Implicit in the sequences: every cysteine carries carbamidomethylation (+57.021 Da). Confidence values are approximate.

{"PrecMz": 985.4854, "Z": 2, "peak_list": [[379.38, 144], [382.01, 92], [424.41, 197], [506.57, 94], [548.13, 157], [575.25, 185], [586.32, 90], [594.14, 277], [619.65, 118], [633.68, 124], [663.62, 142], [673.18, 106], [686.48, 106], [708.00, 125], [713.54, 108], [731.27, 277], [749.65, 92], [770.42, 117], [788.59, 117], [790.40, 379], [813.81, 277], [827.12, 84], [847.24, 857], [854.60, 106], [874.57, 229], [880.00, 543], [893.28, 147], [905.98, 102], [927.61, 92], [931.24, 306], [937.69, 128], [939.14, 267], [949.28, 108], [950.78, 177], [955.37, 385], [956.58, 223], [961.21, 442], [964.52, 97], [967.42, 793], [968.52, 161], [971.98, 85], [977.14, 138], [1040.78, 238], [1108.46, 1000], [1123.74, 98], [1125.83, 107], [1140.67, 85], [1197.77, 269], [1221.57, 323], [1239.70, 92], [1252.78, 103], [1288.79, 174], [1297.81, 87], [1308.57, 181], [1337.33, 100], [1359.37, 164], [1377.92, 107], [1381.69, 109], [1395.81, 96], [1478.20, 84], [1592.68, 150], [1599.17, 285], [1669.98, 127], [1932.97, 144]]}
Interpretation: ALTM(+15.99)AASSINFGPVSEGSSK
Confidence in the match: 0.90
PTMs: oxidation on M4 | Molecular formula: C83H136N22O31S | Error: +5.1 ppm | Explained intensity: 29% | Bond coverage: 9 of 19 | Species: Serendipita vermifera | Order not fixed by the main ion series: A1-L2, T3-A6, N10-F11, P13-V14, S15-E16, G17-K20
Fragment matches:
575.25: b6
594.14: y6
731.27: b8-H2O
790.40: y8
847.24: y9
893.28: y18++
1108.46: y11
1221.57: y12
1308.57: y13
1592.68: b16

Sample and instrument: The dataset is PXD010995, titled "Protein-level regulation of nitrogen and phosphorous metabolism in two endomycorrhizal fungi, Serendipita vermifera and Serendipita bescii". Sampled organism(s): Serendipita vermifera MAFF 305830. Sample details: method: 2D LC-MS/MS, LTQ Orbitrap. The peptides result from digestion with trypsin. Low-resolution MS/MS; allow 0.5 m/z on fragment masses.